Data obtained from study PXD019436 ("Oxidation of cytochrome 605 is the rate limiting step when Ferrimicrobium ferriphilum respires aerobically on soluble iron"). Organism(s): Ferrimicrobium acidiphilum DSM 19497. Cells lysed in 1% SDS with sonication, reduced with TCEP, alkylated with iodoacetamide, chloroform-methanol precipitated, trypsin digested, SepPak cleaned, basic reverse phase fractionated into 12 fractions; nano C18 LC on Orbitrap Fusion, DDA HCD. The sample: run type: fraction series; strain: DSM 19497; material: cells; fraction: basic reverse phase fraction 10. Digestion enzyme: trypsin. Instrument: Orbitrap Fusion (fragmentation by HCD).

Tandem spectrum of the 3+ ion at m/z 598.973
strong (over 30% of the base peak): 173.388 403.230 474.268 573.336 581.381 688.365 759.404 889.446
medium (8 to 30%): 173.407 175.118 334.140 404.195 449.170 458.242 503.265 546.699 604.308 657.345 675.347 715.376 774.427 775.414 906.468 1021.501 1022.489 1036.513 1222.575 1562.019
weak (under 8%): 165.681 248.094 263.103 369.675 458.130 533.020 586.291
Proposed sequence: AGFQVTAVDFADVALDR
Estimated probability: 99%
Modified residues: none; Molecular formula: C80H123N21O26; Intensity explained: 68%; Cleavages seen: 12 of 16; Protein match: Putative S-adenosyl-L-methionine-dependent methyltransferase TehB (tehB, A0A0D8FTD9); Residues: 55-71; Precursor neutral mass: 1793.897 Da; Stretches of unproven order: A1-Q4, L15-D16
Annotated peaks: y1 175.118; y3 403.230; y4 474.268; y5 573.336; y6 688.365; y7 759.404; y8 906.468; y9 1021.501; b4 404.195; b5 503.265; b6 604.308; b7 675.347; b8 774.427; b9 889.446; b10 1036.513; b12 1222.575; b6-H2O 586.291; b7-H2O 657.345; int DF 263.103; int DFA 334.140; int DFAD 449.170